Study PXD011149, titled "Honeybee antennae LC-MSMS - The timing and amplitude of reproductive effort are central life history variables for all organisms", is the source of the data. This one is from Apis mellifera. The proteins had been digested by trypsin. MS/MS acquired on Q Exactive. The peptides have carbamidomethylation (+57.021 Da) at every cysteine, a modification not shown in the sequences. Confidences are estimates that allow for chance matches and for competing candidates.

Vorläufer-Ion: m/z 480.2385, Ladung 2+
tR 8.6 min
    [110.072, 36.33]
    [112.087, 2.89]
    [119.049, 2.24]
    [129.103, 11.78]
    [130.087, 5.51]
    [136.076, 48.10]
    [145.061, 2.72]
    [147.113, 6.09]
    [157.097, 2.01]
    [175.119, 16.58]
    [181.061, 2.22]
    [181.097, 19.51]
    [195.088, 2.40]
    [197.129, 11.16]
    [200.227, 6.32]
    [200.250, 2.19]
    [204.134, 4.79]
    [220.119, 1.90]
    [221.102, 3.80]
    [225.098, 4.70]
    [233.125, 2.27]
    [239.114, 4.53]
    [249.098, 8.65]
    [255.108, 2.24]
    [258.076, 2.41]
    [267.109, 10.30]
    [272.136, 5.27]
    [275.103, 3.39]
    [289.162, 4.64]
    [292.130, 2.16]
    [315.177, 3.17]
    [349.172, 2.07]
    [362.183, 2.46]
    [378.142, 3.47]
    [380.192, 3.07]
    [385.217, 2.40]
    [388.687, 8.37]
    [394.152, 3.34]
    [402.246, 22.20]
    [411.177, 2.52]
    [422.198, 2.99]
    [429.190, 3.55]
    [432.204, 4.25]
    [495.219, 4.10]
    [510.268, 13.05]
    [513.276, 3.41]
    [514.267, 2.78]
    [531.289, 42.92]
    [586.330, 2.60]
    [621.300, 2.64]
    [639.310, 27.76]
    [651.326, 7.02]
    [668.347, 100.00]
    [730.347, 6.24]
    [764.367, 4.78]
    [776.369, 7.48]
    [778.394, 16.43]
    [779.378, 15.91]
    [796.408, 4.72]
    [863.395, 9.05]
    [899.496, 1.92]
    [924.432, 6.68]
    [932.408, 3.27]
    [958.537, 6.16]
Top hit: YQHEINR 99%
Elemental formula: C41H62N14O13
Share of listed intensity explained: 63%
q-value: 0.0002
From protein: long-chain-fatty-acid--CoA ligase (409515, A0A7M7GPZ1)
Location: 705-711
Organism: Apis mellifera
Measured neutral mass: 958.462 Da
Identified fragments:
  668.347 y5
  136.076 imm Y
  531.289 y4
  110.072 imm H
  402.246 y3
  175.119 y1
  778.394 y6-18
  779.378 y6-17
  267.109 internal-HE
  249.098 internal-HE-18
  651.326 y5-17
  272.136 y2-17
  796.408 y6
  289.162 y2
  239.114 internal-HE-28
  429.190 b3
  513.276 y4-18
  275.103 b2-17
  380.192 internal-HEI
  112.087 imm R-17
  514.267 y4-17
  411.177 b3-18
  362.183 internal-HEI-18
  385.217 y3-17
  292.130 b2